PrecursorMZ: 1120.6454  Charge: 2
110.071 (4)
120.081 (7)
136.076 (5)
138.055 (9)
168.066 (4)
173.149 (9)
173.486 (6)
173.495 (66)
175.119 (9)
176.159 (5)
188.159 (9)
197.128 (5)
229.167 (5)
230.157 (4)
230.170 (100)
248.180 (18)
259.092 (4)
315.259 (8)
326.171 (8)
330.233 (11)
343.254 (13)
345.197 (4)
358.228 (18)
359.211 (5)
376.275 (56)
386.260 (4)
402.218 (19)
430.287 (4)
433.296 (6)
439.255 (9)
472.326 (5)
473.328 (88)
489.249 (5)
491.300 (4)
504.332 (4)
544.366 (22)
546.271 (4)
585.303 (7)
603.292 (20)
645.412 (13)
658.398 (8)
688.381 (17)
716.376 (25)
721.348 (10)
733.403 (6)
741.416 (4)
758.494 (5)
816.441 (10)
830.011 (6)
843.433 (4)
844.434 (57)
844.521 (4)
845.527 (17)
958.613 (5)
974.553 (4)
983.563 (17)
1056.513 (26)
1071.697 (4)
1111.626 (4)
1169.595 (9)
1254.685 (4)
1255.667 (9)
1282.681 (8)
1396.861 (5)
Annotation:
376.275 → y1
473.328 → y2
544.366 → y3
645.412 → y4
758.494 → y5
845.527 → y6
958.613 → y7
1071.697 → y8
1396.861 → y11
402.218 → b2
489.249 → b3
546.271 → b4
603.292 → b5
716.376 → b6
844.434 → b7
1056.513 → b9
1169.595 → b10
1282.681 → b11
688.381 → a6
816.441 → a7
1254.685 → a11
326.171 → internal-PDL
439.255 → internal-PDLL
230.170 → cleaved tag
Call: (tmt)-GN(deam)SGGIQPDLLISLTAPK(tmt), probability 98%
PTMs: a TMT 6/10/11-plex tag on the N-terminus, deamidation on N2 and a TMT 6/10/11-plex tag on K18
Formula: C94[13C]8H172N22[15N]2O31
Theoretical neutral mass: 2239.2829 Da
Explained intensity: 61%
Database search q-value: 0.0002
Precursor neutral mass: 2239.276 Da

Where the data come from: Taxonomy: Sus scrofa domesticus. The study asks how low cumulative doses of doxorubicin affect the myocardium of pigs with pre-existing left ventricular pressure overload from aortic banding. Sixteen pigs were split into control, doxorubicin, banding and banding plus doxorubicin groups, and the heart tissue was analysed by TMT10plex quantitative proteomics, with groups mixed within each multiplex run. Sample details: strain: Large White; material: myocardial tissue. The proteins underwent trypsin digestion. Instrument = Orbitrap Fusion; fragmentation = HCD.